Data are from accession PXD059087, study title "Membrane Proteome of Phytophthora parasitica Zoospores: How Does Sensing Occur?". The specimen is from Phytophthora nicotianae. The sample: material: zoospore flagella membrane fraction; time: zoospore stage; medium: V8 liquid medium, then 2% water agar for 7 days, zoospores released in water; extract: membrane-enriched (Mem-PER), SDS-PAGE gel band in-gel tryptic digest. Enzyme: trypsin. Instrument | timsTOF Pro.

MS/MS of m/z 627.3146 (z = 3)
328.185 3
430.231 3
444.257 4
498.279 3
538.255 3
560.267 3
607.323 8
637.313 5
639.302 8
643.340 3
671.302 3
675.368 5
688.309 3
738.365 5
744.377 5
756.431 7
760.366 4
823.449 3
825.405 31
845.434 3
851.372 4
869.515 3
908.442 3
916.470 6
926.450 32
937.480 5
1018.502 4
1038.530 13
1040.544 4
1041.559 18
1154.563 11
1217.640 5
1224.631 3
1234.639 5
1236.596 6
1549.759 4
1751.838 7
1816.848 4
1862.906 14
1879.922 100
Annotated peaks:
y4: 444.26
y5 +Y: 607.32
y6 +H: 744.38
y7 +T: 845.43
y8 +A: 916.47
y13: 1549.76
y15 +SD: 1751.84
b6: 688.31
b7 +Y: 851.37
b11++: 637.31
b10-NH3++: 560.27
b13-H2O++: 760.37
prec: 1879.92
Ranking:
* KSDLQ(deam)DYIATHYTAPR (confidence 90%)
Formula: C83H126N22O28
Theoretical neutral mass: 1878.9112 Da
Backbone bonds with an ion: 9 of 15
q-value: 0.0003
Neutral mass: 1878.922 Da